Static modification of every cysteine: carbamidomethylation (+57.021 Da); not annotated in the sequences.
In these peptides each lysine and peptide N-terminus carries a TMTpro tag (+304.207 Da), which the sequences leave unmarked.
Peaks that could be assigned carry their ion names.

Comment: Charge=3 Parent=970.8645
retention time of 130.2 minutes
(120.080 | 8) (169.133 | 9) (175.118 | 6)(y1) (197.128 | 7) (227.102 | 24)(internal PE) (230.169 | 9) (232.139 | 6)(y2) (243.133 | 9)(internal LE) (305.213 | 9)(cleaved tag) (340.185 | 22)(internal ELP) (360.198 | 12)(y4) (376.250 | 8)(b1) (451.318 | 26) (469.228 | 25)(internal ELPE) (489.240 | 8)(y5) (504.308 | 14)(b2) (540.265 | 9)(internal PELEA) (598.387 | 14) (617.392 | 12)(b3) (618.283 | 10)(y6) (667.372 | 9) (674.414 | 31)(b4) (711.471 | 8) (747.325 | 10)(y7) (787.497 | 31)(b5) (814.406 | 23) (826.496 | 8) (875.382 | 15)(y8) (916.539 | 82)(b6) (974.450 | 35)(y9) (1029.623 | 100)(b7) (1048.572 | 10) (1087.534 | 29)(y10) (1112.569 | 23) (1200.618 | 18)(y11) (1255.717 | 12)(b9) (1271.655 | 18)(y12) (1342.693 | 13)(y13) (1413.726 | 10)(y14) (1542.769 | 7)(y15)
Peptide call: AQLGLELPELEAAALLVQEEEGAGR, probability 99%
Mods: only the fixed ones
Theoretical neutral mass: 2909.5671 Da
Error: +1.6 ppm
Share of listed intensity explained: 79%
Cleavages seen: 22 of 24
Taxon: Mus musculus

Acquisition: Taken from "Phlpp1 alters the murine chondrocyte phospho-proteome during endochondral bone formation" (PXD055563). organism=Mus musculus. The peptides result from digestion with trypsin. The peptides were measured on Orbitrap Fusion Lumos.